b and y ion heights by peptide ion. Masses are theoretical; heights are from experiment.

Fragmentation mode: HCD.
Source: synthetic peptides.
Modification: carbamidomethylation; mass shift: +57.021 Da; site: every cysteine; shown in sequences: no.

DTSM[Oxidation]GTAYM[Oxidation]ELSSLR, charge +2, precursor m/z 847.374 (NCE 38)
175.12 100 y1
217.08 22 b2
288.20 26 y2
304.11 10 b3
375.24 48 y3
462.27 93 y4
507.75 5 y8^2
508.17 5 b5
575.35 86 y5
609.22 7 b6
704.39 76 y6
851.43 29 y7
1014.49 36 y8
1085.53 21 y9
1186.58 7 y10
1243.60 17 y11

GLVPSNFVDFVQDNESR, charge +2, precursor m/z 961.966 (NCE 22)
171.11 2 b2
270.18 4 b3
505.24 1 y4
620.26 2 y5
715.38 2 b7
748.32 4 y6
814.45 2 b8
827.38 100 y14^2
847.39 3 y7
876.91 8 y15^2
994.46 3 y8
1109.49 6 y9
1175.61 2 b11
1208.55 4 y10
1355.62 2 y11
1653.75 8 y14

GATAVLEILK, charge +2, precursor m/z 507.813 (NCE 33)
129.07 16 b2
147.11 33 y1
230.11 33 b3
260.20 37 y2
301.15 15 b4
357.74 5 y6^2
373.28 27 y3
393.26 2 y7^2
400.22 5 b5
443.78 2 y8^2
502.32 32 y4
615.41 90 y5
714.48 100 y6
785.51 50 y7
886.56 16 y8

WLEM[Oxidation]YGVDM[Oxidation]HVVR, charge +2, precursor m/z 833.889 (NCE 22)
175.12 33 y1
274.19 24 y2
300.17 29 b2
373.26 10 y3
429.21 22 b3
510.31 14 y4
576.25 23 b4
619.79 23 y10^2
657.35 26 y5
684.31 100 y11^2
739.31 24 b5
740.85 20 y12^2
772.38 46 y6
796.33 6 b6
871.45 13 y7
895.40 18 b7
928.47 64 y8
1010.43 15 b8
1091.53 34 y9
1157.46 5 b9
1238.57 16 y10
1367.61 23 y11
1393.59 9 b11
1492.66 14 b12

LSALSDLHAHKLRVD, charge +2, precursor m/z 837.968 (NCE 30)
201.12 1 b2
272.16 4 b3
389.21 3 y3
488.28 3 y8^2
502.30 3 y4
544.82 4 y9^2
587.30 2 b6
630.39 4 y5
721.91 3 b13^2
737.91 3 y13^2
767.45 6 y6
771.45 3 b14^2
781.43 5 y14^2
837.45 3 b8
838.49 100 y7
975.55 6 y8
1088.63 4 y9
1290.69 4 y11

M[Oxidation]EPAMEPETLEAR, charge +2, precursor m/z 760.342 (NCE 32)
175.12 7 y1
246.16 11 y2
277.09 22 b2
374.14 4 b3
445.18 9 b4
576.22 6 b5
589.33 10 y5
622.30 30 y11^2
718.37 5 y6
815.43 100 y7
944.47 32 y8
1075.51 30 y9
1146.55 21 y10
1243.60 73 y11

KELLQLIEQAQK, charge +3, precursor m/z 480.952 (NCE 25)
147.11 6 y1
242.66 1 b4^2
258.14 6 b2
275.17 5 y2
302.16 2 y5^2
306.69 22 b5^2
346.21 10 y3
358.70 13 y6^2
363.23 8 b6^2
371.23 9 b3
415.24 4 y7^2
419.77 2 b7^2
474.27 18 y4
484.31 26 b4
603.31 100 y5
612.37 52 b5
716.39 44 y6
725.46 62 b6
829.48 18 y7
838.54 5 b7